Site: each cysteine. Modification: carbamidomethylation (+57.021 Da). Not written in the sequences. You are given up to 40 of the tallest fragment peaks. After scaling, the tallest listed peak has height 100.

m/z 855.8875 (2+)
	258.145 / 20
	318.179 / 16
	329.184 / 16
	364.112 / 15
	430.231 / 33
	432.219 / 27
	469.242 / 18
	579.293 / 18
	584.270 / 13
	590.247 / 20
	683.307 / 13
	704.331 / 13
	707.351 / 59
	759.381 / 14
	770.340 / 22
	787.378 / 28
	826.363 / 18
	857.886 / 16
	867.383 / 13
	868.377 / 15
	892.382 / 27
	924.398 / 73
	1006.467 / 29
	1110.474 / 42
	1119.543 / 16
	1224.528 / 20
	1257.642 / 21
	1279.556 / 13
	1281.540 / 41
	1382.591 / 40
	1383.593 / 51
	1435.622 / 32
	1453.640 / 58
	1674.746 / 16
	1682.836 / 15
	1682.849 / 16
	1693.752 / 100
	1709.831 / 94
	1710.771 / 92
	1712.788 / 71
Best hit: SGIATGNWGCGAFNGNK, firm
PTMs: only the fixed ones; Bond coverage: 11 of 16; Order taken from the database: S1-I3, G11-A12, G15-K17
Labelled peaks:
318.18  y3 +GNK
432.22  y4 +N
579.29  y5 +F
707.35  y7 +GA
867.38  y8 +C
924.40  y9 +G
1110.47  y10 +W
1224.53  y11 +N
1281.54  y12 +G
1382.59  y13 +T
1453.64  y14 +A
258.15  b3 +SGI
329.18  b4 +A
430.23  b5 +T
787.38  b8 +GNW
1279.56  b13
1435.62  y14-H2O
469.24  b6-H2O
584.27  b7-NH3
770.34  b8-NH3
759.38  a8
1710.77  precursor
1383.59  y13 iso1

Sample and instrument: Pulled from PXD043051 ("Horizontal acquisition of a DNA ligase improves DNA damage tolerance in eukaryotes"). The sample derives from Adineta vaga. Conditions of this sample: material: whole animal soluble protein extract. Protease: trypsin. These spectra were measured on timsTOF Pro.